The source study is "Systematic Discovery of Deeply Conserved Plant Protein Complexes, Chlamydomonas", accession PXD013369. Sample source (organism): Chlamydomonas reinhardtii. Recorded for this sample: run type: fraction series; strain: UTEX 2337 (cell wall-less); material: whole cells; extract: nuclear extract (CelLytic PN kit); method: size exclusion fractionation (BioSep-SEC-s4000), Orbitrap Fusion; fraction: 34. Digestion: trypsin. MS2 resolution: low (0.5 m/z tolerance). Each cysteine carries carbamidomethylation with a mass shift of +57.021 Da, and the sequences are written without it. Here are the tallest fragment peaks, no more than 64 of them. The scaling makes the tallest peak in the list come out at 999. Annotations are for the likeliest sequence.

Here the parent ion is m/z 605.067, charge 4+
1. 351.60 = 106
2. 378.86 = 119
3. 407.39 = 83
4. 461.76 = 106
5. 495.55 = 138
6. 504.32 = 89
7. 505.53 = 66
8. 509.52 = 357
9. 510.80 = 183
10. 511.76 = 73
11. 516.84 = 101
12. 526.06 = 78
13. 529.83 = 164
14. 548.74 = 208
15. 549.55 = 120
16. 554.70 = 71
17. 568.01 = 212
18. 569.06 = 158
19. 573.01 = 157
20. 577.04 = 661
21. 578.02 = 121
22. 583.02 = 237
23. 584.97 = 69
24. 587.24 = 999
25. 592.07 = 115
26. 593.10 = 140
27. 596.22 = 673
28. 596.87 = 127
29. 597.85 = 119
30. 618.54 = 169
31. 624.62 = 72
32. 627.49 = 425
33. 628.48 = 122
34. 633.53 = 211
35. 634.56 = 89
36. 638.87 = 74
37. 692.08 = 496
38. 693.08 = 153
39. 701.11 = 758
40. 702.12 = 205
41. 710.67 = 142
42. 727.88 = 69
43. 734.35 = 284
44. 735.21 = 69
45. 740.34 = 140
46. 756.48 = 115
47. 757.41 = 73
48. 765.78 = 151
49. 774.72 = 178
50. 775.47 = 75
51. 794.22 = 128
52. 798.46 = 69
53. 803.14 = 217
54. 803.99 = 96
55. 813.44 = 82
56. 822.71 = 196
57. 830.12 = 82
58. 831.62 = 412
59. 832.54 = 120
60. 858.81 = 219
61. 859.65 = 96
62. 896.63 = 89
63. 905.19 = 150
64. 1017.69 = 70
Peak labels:
504.32: y4
577.04: y11^2
627.49: y12^2
701.11: y13^2
774.72: y14^2
803.14: y15^2
831.62: y16^2
554.70: y16^3
905.19: y17^2
740.34: y22^3
756.48: b8
378.86: b8^2
813.44: b9
407.39: b9^2
1017.69: b11
509.52: b11^2
583.02: b12^2
633.53: b13^2
830.12: b17^2
858.81: b18^2
638.87: b20^3
692.08: y13-H2O^2
757.41: b8 iso1
Likeliest peptide: AKAPAGLFGGFFTPKPAGPTAEER
Conf.: 90%
Modified residues: none
Molecular formula: C112H169N29O31
Bond coverage: 11 of 23
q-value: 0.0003
Source protein: NAD(P)-binding domain-containing protein (CHLRE_06g269050v5, A0A2K3DN68)
Taxon: Chlamydomonas reinhardtii
Residues the ladder does not order: A1-K2, A3-L7, P14-A17, P19-T20, A21-R24